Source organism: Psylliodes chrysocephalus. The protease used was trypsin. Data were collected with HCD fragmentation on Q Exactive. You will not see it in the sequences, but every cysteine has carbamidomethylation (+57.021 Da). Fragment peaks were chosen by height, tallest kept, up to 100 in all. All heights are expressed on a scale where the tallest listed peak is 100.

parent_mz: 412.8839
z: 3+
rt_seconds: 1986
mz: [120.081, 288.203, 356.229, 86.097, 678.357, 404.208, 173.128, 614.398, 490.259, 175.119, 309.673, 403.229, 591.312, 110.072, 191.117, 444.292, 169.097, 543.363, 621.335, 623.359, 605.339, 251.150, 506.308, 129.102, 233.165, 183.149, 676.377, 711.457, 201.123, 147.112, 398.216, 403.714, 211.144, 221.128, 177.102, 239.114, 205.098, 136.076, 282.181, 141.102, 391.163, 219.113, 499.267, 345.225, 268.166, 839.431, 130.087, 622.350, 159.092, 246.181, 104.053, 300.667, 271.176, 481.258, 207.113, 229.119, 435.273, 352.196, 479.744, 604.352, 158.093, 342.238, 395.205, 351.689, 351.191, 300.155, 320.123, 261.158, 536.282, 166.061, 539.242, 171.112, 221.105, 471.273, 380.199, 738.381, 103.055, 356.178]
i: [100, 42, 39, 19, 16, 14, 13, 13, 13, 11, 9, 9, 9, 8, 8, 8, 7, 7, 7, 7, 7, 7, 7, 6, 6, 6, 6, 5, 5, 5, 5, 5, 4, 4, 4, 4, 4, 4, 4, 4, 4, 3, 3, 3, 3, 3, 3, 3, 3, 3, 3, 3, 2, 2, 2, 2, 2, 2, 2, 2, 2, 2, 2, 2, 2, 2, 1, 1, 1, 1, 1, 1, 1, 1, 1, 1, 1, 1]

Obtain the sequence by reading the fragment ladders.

The precursor's neutral mass is 1235.630 Da, given m/z 412.8839 and charge 3+.

y ions read from the C-terminal end; the starting point is water plus a proton (19.018):
y1 175.119: +156.101 = R
y2 288.203: +113.084 = L/I
y3 403.229: +115.026 = D
y4 490.259: +87.030 = S
y5 591.312: +101.053 = T
y6 738.381: +147.069 = F
y7 839.431: +101.050 = T
Interval from the last y ion to the full peptide (MH+): 397.21 = residues not identified by this step

From the N-terminus, the b series, with one proton (1.007) as its origin:
b2 261.158: +260.151 = a gap (could be F + L/I, in either order)
b3 398.216: +137.058 = H
b4 499.267: +101.051 = T

Reading, N- to C-terminus: {260.151}HTFTSDLR (unresolved stretches are given as masses). L = Leu or Ile.

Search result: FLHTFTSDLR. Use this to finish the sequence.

FL weighs 260.152, for the gap of 260.151.
Whole peptide: calculated 1235.630 Da, measured 1235.630.

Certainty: near certain
Fragment matches: Imm-L/I (86.097), Imm-H (110.072), Imm-F (120.081), y1-17 (158.093), y1 (175.119), DL-28 internal (201.123), HT-18 internal (221.105), DL internal (229.119), a2 (233.165), HT internal (239.114), LH internal (251.150), b2 (261.158), y2-17 (271.176), y2 (288.203), LHT internal (352.196), b3 (398.216), y3 (403.229), a4 (471.273), y8-18(2+) (479.744), b4-18 (481.258), y4 (490.259), b4 (499.267), y9-18(2+) (536.282), y5 (591.312), y6 (738.381), y7 (839.431)